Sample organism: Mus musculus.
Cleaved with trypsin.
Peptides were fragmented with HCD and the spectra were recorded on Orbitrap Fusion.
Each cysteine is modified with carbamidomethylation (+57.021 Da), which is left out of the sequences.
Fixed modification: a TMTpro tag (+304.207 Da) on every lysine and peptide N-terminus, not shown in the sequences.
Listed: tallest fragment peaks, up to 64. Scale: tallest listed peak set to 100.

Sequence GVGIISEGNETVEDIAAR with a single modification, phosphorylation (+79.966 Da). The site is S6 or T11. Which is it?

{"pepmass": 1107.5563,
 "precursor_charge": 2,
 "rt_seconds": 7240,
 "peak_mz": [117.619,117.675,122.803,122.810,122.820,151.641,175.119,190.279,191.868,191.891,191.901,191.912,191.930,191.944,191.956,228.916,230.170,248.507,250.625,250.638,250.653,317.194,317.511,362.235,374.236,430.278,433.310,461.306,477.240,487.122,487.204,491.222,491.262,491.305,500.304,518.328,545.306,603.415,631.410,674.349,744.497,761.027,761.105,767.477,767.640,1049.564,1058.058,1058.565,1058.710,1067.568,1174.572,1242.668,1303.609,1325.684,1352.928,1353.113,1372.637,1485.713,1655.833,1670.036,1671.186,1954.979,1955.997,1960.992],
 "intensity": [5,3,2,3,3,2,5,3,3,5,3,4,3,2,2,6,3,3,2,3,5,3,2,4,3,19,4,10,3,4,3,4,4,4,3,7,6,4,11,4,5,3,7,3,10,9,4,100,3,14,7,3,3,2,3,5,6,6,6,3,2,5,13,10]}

S6 is the site: GVGIIS[Phospho]EGNETVEDIAAR. There is a fit between y11 at 1174.572 and y12 at 1303.609 and S6, and none between y11 at 1174.572 and y12 at 1303.609 and T11.

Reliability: high, 99%
Ions assigned: {"y1": 175.12, "y3": 317.19, "y4": 430.28, "y5": 545.31, "y6": 674.35, "y11": 1174.57, "y12": 1303.61, "b1": 362.24, "b2": 461.31, "b3": 518.33, "b4": 631.41, "b5": 744.50, "y13-H3PO4": 1372.64, "y14-H3PO4": 1485.71, "y16-H3PO4": 1655.83, "b10-H3PO4": 1242.67, "a2": 433.31, "a4": 603.42, "p-H3PO4 2+": 1058.57}